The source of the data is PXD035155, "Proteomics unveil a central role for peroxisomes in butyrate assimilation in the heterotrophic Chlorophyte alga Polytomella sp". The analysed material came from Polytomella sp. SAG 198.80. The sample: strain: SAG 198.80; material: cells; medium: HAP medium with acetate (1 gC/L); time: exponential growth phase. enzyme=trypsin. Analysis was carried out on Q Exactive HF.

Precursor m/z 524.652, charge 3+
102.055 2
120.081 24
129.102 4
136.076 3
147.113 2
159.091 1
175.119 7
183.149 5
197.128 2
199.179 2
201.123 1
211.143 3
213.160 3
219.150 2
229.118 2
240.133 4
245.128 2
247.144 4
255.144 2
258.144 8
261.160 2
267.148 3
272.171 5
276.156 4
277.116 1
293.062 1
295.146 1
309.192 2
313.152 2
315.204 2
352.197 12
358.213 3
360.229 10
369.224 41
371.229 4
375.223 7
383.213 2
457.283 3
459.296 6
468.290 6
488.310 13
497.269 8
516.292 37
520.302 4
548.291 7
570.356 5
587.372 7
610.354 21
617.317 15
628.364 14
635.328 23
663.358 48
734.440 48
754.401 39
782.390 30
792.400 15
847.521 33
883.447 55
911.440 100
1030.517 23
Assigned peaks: a1 at 102.055, imm F at 120.081, y1-H2O at 129.102, y1 at 147.113, b2-H2O at 240.133, b2 at 258.144, y2 at 276.156, internal PLF at 358.213, internal LFV at 360.229, b3 at 371.229, y3 at 375.223, internal PLFV at 457.283, internal FVLV at 459.296, y4 at 488.310, b5-H2O at 497.269, y5-NH3 at 570.356, y5 at 587.372, b6-H2O at 610.354, b6 at 628.364, y6 at 734.440, y7 at 847.521
Leading candidate: EKLSGLPLFVLVEK
Certainty: very strong
Alternatives: -
PTMs: none
Molecular formula: C75H126N16O20
Calculated monoisotopic mass: 1570.9334 Da
Matched intensity: 31%
Bond coverage: 10 of 13
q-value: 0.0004
Observed mass: 1570.934 Da
Stretches of unproven order: E1-K2, S4-L6
Probably co-isolated: RPFFSFEFFPPR, 3+, precursor 525.27. Ions: y1 at 175.119, y2 at 272.171, y3 at 369.224, y4 at 516.292, b5 at 635.328, y5 at 663.358, y6 at 792.400, b7 at 911.440